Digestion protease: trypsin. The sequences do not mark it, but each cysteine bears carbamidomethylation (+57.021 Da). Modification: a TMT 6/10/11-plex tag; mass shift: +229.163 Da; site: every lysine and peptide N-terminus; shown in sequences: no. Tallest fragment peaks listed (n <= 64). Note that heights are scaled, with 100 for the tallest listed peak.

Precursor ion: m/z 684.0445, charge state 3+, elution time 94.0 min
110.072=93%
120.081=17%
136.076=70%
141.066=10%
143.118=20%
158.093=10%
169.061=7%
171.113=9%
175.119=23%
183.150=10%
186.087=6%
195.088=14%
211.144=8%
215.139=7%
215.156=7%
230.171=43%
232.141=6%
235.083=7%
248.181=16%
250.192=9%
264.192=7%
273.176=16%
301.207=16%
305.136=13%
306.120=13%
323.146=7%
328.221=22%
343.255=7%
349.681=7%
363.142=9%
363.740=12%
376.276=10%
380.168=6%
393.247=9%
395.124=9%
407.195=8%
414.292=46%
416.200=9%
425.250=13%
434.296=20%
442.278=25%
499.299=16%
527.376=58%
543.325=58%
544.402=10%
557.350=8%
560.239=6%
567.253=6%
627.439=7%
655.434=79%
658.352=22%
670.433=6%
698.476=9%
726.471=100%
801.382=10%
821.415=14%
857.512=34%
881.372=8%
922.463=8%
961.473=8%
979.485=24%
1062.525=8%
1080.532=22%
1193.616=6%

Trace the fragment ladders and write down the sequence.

The precursor is at m/z 684.0445, its charge is 3+, and its neutral mass is 2049.112 Da.

y fragments, read from the C-terminus, starting with one water and one proton (19.018):
y1 175.119: +156.101 = R
y2 232.141: +57.022 = G
y4 442.278: +210.137 = tentatively L/I + P, order unknown
y5 543.325: +101.047 = T
y6 658.352: +115.027 = D
y7 821.415: +163.063 = Y
y8 922.463: +101.048 = T
y9 979.485: +57.022 = G
y10 1080.532: +101.047 = T
y11 1193.616: +113.084 = L/I
Going from the last y ion to the whole peptide (MH+): 856.50 = a gap (residues unknown)

b-ion series, N-terminus onward, starting at 1.007 (a proton):
b1 301.207: +300.200 = A with the terminal +229.16
b2 414.292: +113.085 = L/I
b3 527.376: +113.084 = L/I
b4 655.434: +128.058 = Q
b5 726.471: +71.037 = A
b6 857.512: +131.041 = M

These steps get as far as ALLQAMLTGTYDT[210.137]GR, leaving the gaps open. Leu and Ile weigh the same, so both are written L.

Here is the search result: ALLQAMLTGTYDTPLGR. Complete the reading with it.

PL accounts for the 210.137 gap (calc. 210.137).
Its calculated mass is 2049.113 Da, and the precursor gives 2049.112.

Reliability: confident
Marked peaks: 726.471 is b5, 655.434 is b4, 136.076 is Imm-Y, 543.325 is y5, 527.376 is b3, 414.292 is b2, 230.171 is tag ion, 857.512 is b6, 442.278 is y4, 979.485 is y9, 175.119 is y1, 1080.532 is y10, 658.352 is y6, 143.118 is internal-LG-CO, 301.207 is b1, 821.415 is y7, 425.250 is y4-NH3, 183.150 is internal-PL-CO, 158.093 is y1-NH3, 698.476 is a5, 171.113 is internal-LG, 1062.525 is y10-H2O, 922.463 is y8, 211.144 is internal-PL, 961.473 is y9-H2O, 627.439 is a4, 215.139 is internal-LT, 232.141 is y2, 1193.616 is y11